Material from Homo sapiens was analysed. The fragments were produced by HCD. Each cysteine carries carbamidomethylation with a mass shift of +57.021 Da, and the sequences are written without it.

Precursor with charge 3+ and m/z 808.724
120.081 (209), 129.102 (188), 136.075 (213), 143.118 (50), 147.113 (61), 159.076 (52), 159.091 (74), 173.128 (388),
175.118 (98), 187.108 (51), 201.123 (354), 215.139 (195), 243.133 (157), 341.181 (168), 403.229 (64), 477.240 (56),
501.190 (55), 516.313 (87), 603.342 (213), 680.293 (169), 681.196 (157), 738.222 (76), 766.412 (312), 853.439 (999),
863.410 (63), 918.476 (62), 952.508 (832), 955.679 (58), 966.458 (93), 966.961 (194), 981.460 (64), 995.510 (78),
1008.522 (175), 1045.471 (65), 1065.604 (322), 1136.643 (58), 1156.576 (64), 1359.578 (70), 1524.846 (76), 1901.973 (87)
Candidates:
* TVSAWDADAQENALVSYSLVER (prob. 0.99)
Molecular formula: C105H162N28O38 | Calculated mass: 2423.1605 Da | Explained intensity: 65% | Measured neutral mass: 2423.150 Da
Matched peaks:
175.12 y1
403.23 y3
516.31 y4
603.34 y5
766.41 y6
853.44 y7
952.51 y8
1065.60 y9
1136.64 y10
201.12 b2
1045.47 b10
1359.58 b13
341.18 b4-H2O
173.13 a2
159.08 internal SA
187.11 internal VS
136.08 Imm-Y
159.09 Imm-W